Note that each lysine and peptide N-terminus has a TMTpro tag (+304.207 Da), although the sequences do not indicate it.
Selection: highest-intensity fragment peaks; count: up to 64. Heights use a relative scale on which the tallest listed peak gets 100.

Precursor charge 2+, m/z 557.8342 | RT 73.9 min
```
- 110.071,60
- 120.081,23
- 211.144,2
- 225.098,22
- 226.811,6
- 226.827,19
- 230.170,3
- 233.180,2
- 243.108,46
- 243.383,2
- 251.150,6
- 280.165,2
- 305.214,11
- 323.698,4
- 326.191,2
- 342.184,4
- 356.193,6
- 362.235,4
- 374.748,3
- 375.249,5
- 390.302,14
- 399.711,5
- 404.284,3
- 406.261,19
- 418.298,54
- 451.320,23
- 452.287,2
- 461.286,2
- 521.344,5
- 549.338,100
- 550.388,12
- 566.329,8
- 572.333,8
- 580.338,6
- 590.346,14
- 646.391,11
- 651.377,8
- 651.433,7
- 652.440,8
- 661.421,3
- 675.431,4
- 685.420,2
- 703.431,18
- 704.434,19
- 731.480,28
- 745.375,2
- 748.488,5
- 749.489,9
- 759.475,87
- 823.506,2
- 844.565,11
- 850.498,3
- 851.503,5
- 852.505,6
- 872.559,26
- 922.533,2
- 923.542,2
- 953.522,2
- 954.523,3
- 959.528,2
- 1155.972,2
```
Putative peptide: IMPLIHS [fairly high, 95%]
PTMs: only the fixed ones
Calculated monoisotopic mass: 1113.6541 Da
Precursor mass error: -0.2 ppm
Intensity explained: 64%
Bonds covered: 5 of 6
From protein: CysM protein (cysM, Q6MM94)
Peak labels:
```
- 110.071,60 = immonium H
- 120.081,23 = n/a
- 211.144,2 = int PL
- 225.098,22 = y2-H2O
- 226.811,6 = n/a
- 226.827,19 = n/a
- 230.170,3 = n/a
- 233.180,2 = n/a
- 243.108,46 = y2
- 243.383,2 = n/a
- 251.150,6 = int IH
- 280.165,2 = n/a
- 305.214,11 = intact tag
- 323.698,4 = n/a
- 326.191,2 = n/a
- 342.184,4 = int MPL
- 356.193,6 = y3
- 362.235,4 = n/a
- 374.748,3 = n/a
- 375.249,5 = n/a
- 390.302,14 = a1
- 399.711,5 = n/a
- 404.284,3 = n/a
- 406.261,19 = n/a
- 418.298,54 = b1
- 451.320,23 = n/a
- 452.287,2 = n/a
- 461.286,2 = int PLIH
- 521.344,5 = a2
- 549.338,100 = b2
- 550.388,12 = n/a
- 566.329,8 = y5
- 572.333,8 = n/a
- 580.338,6 = n/a
- 590.346,14 = n/a
- 646.391,11 = b3
- 651.377,8 = n/a
- 651.433,7 = n/a
- 652.440,8 = n/a
- 661.421,3 = n/a
- 675.431,4 = n/a
- 685.420,2 = n/a
- 703.431,18 = n/a
- 704.434,19 = n/a
- 731.480,28 = a4
- 745.375,2 = n/a
- 748.488,5 = n/a
- 749.489,9 = n/a
- 759.475,87 = b4
- 823.506,2 = n/a
- 844.565,11 = a5
- 850.498,3 = n/a
- 851.503,5 = n/a
- 852.505,6 = n/a
- 872.559,26 = b5
- 922.533,2 = n/a
- 923.542,2 = n/a
- 953.522,2 = n/a
- 954.523,3 = n/a
- 959.528,2 = n/a
- 1155.972,2 = n/a
```
Apparently also in the isolation window: TPSLFAPTVK, charge 3, m/z 557.01; its peaks: y1 451.320, y2 550.388, b3 590.346, y3 651.433, b4 703.431, y4 748.488, b5 850.498

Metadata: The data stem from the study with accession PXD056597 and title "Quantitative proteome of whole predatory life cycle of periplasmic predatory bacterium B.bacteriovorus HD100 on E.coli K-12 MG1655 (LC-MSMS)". Organism: Bdellovibrio bacteriovorus HD100. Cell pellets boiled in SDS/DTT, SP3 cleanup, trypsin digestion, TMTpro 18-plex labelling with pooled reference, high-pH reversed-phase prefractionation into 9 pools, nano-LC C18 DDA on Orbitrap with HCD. Experimental condition: strain: HD100 and K-12 MG1655; material: cell pellet; genotype: wild type; medium: Ca/HEPES buffer. Cleaved with trypsin. Measured on Orbitrap Fusion Lumos.